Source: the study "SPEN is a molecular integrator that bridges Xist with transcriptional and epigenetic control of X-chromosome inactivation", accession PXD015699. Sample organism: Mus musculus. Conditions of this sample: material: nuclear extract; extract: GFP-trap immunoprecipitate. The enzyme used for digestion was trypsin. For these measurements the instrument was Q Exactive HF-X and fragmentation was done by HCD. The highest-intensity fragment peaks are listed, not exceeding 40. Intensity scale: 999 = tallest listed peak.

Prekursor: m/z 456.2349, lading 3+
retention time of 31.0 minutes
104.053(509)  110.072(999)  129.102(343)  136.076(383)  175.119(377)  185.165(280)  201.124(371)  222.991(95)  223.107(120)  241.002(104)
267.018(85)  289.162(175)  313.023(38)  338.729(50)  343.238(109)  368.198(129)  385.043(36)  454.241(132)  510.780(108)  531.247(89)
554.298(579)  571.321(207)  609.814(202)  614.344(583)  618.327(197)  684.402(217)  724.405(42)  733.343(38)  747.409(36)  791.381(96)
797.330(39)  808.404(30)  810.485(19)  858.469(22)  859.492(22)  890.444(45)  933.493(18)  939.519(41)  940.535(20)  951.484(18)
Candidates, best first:
* MQSIVYEANRR 99%
Modified residues: none | Calculated monoisotopic mass: 1365.6823 Da | Explained intensity: 38% | Cleavages seen: 6 of 10 | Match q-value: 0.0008 | Organism: Mus musculus | Measured neutral mass: 1365.683 Da
Fragment annotation: 104.053 imm M, 136.076 imm Y, 175.119 y(1), 454.241 y(7) 2+, 510.780 y(8) 2+, 554.298 y(9) 2+, 609.814 y(10)-NH3 2+, 618.327 y(10) 2+, 791.381 y(6)-NH3, 808.404 y(6), 890.444 y(7)-NH3